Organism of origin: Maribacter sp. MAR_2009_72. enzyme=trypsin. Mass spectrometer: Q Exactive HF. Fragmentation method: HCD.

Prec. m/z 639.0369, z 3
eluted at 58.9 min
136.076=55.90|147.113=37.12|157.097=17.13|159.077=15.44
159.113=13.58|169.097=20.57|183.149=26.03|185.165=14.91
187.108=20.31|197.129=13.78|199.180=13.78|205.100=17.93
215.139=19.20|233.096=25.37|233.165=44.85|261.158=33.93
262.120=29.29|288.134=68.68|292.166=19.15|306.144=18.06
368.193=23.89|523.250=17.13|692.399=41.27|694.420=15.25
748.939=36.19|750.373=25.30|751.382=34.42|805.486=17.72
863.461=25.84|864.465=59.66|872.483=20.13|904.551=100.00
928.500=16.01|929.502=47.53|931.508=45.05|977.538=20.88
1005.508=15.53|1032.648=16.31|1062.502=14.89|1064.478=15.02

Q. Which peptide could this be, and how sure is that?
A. GTFIITSYKPIYLTAVK [high, 99%]

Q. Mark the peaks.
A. 136.076 -> immonium Y | 147.113 -> y1 | 159.077 -> b2 | 159.113 -> y3++ | 288.134 -> b3-H2O | 306.144 -> b3 | 692.399 -> y12++ | 694.420 -> y6 | 748.939 -> y13++ | 805.486 -> y14++ | 904.551 -> y8 | 1032.648 -> y9

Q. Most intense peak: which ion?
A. m/z: 904.551 | Ion: y8 | Description: the last 8 residues (PIYLTAVK), charge 1+